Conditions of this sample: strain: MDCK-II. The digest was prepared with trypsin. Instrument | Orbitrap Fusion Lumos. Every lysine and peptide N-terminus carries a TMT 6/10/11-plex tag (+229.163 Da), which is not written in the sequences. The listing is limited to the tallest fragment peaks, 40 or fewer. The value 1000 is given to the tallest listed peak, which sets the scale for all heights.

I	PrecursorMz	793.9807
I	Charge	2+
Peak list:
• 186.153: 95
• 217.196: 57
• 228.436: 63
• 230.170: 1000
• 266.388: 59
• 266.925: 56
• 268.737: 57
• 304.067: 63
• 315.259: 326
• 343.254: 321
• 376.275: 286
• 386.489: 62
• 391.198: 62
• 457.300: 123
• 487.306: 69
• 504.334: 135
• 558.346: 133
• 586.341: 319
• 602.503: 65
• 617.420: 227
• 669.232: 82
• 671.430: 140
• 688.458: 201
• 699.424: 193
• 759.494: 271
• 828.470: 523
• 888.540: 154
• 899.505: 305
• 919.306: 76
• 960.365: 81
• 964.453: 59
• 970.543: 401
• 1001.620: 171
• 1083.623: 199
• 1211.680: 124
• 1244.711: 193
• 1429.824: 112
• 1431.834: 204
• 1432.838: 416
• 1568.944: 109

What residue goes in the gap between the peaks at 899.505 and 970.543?
The match is alanine (A): gap 71.038, residue mass 71.037.

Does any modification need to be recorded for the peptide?
No modifications to list.

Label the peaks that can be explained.
376.275 → y1 +K
504.334 → y2 +Q
617.420 → y3 +L
688.458 → y4 +A
759.494 → y5 +A
888.540 → y6 +E
1001.620 → y7 +L
1244.711 → y9 +NE
343.254 → b1 +I
457.300 → b2 +N
586.341 → b3 +E
699.424 → b4 +L
828.470 → b5 +E
899.505 → b6 +A
970.543 → b7 +A
1083.623 → b8 +L
1211.680 → b9 +Q
487.306 → y2-NH3
671.430 → y4-NH3
315.259 → a1
558.346 → a3
230.170 → whole tag

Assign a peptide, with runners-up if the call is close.
INELEAALQK (99%)

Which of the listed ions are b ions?
b1, b2, b3, b4, b5, b6, b7, b8 and b9.

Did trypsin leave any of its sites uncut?
There are none.